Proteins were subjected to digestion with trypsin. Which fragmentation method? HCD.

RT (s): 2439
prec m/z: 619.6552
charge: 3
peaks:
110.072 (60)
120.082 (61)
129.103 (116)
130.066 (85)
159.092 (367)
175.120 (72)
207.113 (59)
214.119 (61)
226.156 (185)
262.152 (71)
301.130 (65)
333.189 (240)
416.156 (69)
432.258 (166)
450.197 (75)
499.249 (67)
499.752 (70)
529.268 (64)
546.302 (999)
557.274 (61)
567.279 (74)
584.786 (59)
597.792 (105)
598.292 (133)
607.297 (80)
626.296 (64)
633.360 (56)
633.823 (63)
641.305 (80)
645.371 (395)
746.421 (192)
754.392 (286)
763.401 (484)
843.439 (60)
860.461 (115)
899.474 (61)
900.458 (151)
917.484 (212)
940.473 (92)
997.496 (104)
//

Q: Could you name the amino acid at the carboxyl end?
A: R = arginine.

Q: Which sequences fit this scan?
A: KPHYDIWGNTVNVASR (prob. 99%)

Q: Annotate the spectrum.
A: H immonium = 110.072 | W immonium = 159.092 | y1 = 175.120 | VN internal = 214.119 | b2 = 226.156 | y2 = 262.152 | HY internal = 301.130 | y3 = 333.189 | HYD internal = 416.156 | y4 = 432.258 | b8^2 = 499.249 | b8^2+i = 499.752 | y5 = 546.302 | b10-H2O^2 = 597.792 | b10-H2O^2+i = 598.292 | PHYDI internal = 626.296 | b5 = 641.305 | y6 = 645.371 | y7 = 746.421 | b6 = 754.392 | y8-NH3 = 843.439 | y8 = 860.461 | y9-H2O = 899.474 | y9-NH3 = 900.458 | y9 = 917.484 | b7 = 940.473 | b8 = 997.496

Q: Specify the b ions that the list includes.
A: b2, b5, b6, b7 and b8.

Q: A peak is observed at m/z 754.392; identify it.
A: Identity of m/z 754.392: b6 - the first 6 residues (KPHYDI), charge 1+.

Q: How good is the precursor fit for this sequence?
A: The m/z should be 619.6516 in theory, so the error is +5.8 ppm.

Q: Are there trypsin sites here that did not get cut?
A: It has none.